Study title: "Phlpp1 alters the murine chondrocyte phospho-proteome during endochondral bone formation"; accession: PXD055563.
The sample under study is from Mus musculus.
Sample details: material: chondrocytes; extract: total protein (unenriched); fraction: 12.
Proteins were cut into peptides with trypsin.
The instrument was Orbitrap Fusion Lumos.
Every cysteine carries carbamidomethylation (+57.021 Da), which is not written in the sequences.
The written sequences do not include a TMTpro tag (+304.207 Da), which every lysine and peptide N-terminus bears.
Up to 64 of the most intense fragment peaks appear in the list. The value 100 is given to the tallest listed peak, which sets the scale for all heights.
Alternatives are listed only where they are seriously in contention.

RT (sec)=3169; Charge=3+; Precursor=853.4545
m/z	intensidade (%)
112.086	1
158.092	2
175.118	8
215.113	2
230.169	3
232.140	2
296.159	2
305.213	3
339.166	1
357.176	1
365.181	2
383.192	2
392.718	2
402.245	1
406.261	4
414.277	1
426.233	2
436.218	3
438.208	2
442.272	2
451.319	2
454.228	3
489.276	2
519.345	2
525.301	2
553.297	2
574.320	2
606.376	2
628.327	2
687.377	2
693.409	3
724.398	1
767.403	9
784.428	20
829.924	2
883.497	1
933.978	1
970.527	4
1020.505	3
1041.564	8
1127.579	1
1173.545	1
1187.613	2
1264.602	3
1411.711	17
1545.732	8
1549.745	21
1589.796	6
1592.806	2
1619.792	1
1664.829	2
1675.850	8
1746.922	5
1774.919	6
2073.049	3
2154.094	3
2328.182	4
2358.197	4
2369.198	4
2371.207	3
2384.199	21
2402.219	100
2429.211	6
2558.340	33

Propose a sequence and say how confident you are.
TLSSPSNRPSGEASVPPTSAVGR
Assignment confidence: high

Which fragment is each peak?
[(175.118, "y1"), (232.140, "y2"), (402.245, "y4"), (489.276, "y5"), (687.377, "y7"), (784.428, "y8"), (392.718, "y8²⁺"), (883.497, "y9"), (970.527, "y10"), (1041.564, "y11"), (1411.711, "y15"), (1020.505, "y21²⁺"), (406.261, "b1"), (519.345, "b2"), (606.376, "b3"), (693.409, "b4"), (574.320, "b8²⁺"), (1675.850, "b14"), (1774.919, "b15"), (158.092, "y1-NH3"), (215.113, "y2-NH3"), (767.403, "y8-NH3"), (1664.829, "y17-NH3"), (1746.922, "a15"), (2558.340, "p"), (296.159, "internal PPT"), (357.176, "internal PTSA"), (383.192, "internal PPTS"), (454.228, "internal PPTSA"), (553.297, "internal PPTSAV"), (112.086, "immonium R-NH3"), (305.213, "cleaved tag")]

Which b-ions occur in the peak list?
b1, b2, b3, b4, b8, b14 and b15.

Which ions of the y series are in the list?
y1, y2, y4, y5, y7, y8, y9, y10, y11, y15 and y21.

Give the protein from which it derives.
Isoform 2 of Ataxin-2-like protein (Atxn2l, Q7TQH0-2), residues 419 to 441 (other genes whose proteins hold it: 1).